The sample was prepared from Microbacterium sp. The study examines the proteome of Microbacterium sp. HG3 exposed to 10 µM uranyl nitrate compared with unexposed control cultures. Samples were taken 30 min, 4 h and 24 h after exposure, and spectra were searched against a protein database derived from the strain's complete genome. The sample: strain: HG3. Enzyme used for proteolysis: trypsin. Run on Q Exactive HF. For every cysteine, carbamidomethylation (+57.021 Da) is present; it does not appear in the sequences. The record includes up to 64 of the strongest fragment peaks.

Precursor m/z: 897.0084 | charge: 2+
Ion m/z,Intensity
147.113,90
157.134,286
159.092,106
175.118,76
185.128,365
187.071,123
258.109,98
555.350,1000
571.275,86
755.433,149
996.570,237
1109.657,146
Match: AIVDGDLIQLAEPPTLK (0.90)
Theoretical neutral mass: 1791.9982 Da
Share of listed intensity explained: 85%
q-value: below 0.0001
Identified fragments: y1 at 147.113, y5 at 555.350, y7 at 755.433, y9 at 996.570, y10 at 1109.657, b2 at 185.128, b6 at 571.275, a2 at 157.134